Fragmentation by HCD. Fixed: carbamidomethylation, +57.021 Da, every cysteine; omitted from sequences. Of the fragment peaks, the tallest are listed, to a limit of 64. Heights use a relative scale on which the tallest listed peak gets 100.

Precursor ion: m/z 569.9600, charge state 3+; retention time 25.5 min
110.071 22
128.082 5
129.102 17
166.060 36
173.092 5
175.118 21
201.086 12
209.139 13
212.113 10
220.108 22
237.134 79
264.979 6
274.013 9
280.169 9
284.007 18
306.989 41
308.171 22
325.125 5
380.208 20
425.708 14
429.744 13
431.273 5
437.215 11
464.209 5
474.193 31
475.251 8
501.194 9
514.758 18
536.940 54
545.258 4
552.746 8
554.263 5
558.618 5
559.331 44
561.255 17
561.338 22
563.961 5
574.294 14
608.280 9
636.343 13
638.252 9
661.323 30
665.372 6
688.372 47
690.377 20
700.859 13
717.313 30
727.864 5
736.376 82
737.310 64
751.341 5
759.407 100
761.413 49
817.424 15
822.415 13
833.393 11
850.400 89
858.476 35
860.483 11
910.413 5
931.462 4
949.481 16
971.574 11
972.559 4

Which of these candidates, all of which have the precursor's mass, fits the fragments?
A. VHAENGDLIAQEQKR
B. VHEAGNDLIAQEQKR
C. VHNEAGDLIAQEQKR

A - VHAENGDLIAQEQKR.

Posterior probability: 98%
Marked peaks:
110.071	imm H
175.118	y1
209.139	a2
237.134	b2
308.171	b3
380.208	y6^2
431.273	y3
437.215	b4
536.940	y14^3
563.961	p-18^3
608.280	b6
636.343	y11^2
688.372	y5
700.859	y12^2
727.864	y13-17^2
736.376	y13^2
759.407	y6
931.462	b9-18
949.481	b9